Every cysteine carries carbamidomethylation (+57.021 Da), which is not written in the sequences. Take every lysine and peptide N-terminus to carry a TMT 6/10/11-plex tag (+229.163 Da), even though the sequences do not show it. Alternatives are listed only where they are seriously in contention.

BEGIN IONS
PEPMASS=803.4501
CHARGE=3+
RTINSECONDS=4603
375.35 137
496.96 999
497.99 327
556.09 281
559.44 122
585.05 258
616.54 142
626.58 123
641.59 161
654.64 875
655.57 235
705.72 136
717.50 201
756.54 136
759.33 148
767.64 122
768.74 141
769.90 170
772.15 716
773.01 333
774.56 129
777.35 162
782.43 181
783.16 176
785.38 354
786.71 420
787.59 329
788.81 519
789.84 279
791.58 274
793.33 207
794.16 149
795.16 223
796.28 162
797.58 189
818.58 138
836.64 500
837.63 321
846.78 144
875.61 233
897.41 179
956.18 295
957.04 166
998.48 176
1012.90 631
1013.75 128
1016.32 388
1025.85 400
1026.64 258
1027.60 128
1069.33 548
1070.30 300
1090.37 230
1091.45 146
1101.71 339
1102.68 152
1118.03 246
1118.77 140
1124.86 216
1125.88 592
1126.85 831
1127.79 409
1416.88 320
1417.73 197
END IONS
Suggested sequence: EGSLTTGPELSDRPLQLLPR
Estimated confidence: very strong
Mods: only the fixed ones
Elemental formula: C102[13C]4H179N28[15N]O34
Species: Synechococcus elongatus
Measured neutral mass: 2407.328 Da
Order not shown by the fragments: G2-L4, P8-E9, L10-D12, P14-L15
Fragment matches: 626.58 y5 | 836.64 y7 | 496.96 y8^2 | 654.64 y11^2 | 767.64 y13^2 | 846.78 y15^2 | 897.41 y16^2 | 1025.85 y19^2 | 616.54 b4 | 717.50 b5 | 818.58 b6 | 875.61 b7 | 1101.71 b9 | 1416.88 b12 | 956.18 b16^2 | 1012.90 b17^2 | 1069.33 b18^2 | 1118.03 b19^2 | 797.58 precursor-H2O^3 | 837.63 y7 isotope | 1102.68 b9 isotope | 1417.73 b12 isotope

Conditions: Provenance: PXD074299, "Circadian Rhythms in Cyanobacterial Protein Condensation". The sample derives from Synechococcus elongatus PCC 7942 = FACHB-805. The sample: strain: PCC 7942; time: dawn; extract: soluble supernatant fraction. The digest was prepared with trypsin. Instrument: Orbitrap Fusion Lumos (fragmentation by CID). The fragment scans are low resolution (about ±0.5 m/z).